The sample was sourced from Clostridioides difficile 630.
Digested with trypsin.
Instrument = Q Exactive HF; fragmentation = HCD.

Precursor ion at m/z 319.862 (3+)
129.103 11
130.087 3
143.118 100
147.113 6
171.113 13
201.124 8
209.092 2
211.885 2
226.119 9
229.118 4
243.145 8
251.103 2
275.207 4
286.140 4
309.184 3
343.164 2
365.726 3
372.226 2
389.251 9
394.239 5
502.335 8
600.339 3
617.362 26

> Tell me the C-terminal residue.
Lysine (K).

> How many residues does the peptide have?
It has 9 residues.

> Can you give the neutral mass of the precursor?
956.564 Da [(m/z − 1.00728) × 3].

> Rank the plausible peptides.
GLGLDINKK, confident

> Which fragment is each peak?
129.103: y(1)-H2O, 130.087: y(1)-NH3, 143.118: a(2), 147.113: y(1), 171.113: b(2), 201.124: internal-LD-CO, 229.118: internal-LD, 243.145: internal-NK, 275.207: y(2), 286.140: internal-GLD, 309.184: y(5)^2, 343.164: internal-DIN, 365.726: y(6)^2, 372.226: y(3)-NH3, 389.251: y(3), 394.239: y(7)^2, 502.335: y(4), 600.339: y(5)-NH3, 617.362: y(5)

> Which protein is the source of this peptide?
Phosphoribosylformylglycinamidine cyclo-ligase (purG, Q18CW2), residues 263 to 271.